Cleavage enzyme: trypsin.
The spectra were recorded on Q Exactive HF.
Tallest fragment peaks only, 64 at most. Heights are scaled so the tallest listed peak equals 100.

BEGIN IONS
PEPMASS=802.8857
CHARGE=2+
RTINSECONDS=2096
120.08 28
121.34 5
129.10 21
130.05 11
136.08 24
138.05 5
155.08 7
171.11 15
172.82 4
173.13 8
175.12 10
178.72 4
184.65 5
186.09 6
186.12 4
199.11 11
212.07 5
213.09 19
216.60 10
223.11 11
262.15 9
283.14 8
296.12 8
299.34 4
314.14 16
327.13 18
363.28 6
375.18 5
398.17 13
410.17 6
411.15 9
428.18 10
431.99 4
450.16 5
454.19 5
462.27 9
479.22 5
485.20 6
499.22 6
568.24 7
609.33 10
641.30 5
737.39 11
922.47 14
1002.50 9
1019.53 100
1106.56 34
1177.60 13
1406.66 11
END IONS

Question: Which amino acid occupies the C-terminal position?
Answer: That is arginine (R).

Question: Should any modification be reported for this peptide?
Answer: Modifications to report: none.

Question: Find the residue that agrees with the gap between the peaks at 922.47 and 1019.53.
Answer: The observed gap, 97.06, agrees with the residue mass of proline (P), 97.05.

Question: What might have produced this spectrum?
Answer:
1. TPDNASPGQQFTVSR [0.99]

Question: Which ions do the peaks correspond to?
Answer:
120.08: imm. F
155.08: PG internal
171.11: a2
175.12: y1
186.09: NA internal
199.11: b2
213.09: PD internal
262.15: y2
283.14: PGQ internal
296.12: b3-H2O
314.14: b3
327.13: PDN internal
398.17: PDNA internal
410.17: b4-H2O
411.15: b4-NH3
428.18: b4
462.27: y4
485.20: PDNAS internal
499.22: b5
568.24: b6-H2O
609.33: y5
737.39: y6
922.47: y8
1002.50: y9-NH3
1019.53: y9
1106.56: y10
1177.60: y11
1406.66: y13

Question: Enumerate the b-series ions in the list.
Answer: b2, b3, b4 and b5.

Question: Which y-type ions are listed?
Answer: y1, y2, y4, y5, y6, y8, y9, y10, y11 and y13.